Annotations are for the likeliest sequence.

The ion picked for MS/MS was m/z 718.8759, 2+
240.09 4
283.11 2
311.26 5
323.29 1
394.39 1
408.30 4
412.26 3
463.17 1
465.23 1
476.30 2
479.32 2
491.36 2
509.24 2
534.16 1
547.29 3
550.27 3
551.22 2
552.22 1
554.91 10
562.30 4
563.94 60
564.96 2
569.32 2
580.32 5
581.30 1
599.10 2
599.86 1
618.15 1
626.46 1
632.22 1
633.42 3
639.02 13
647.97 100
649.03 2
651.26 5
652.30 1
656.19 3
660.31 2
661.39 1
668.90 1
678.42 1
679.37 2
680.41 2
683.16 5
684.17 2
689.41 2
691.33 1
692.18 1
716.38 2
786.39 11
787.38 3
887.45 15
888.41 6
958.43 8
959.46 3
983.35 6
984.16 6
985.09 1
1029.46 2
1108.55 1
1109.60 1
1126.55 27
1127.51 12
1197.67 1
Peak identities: y6 547.29 | y9 +APA 786.39 | y10 +T 887.45 | y11 +A 958.43 | y13 +PA 1126.55 | y13^2 563.94 | y15^2 +PA 647.97 | b3 +AAP 240.09 | b4 +A 311.26 | b5 +P 408.30 | b7 +AA 550.27 | b8 +T 651.26 | y13-H2O^2 554.91 | y15-H2O^2 639.02 | b8-H2O 633.42 | a4 283.11 | b8 isotope 652.30 | y9 isotope 787.38 | y10 isotope 888.41 | y11 isotope 959.46 | y13 isotope 1127.51
Plausible peptides:
* AAPAPAATAPAAGSNAK [98%]
Modified residues: none | Elemental formula: C61H101N19O21 | Bonds covered: 8 of 16 | Organism: Pseudomonas putida | Neutral mass: 1435.737 Da | Peptide ends: one end was not made by the enzyme | Order not shown by the fragments: A9-A11, A12-K17

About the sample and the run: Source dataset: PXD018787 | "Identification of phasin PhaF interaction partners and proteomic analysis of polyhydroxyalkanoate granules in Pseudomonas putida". The biological source of the sample is Pseudomonas putida KT2440. The protease here was trypsin. Fragmentation by CID; spectra measured on LTQ Orbitrap Velos. The fragment scans are low resolution (about ±0.5 m/z).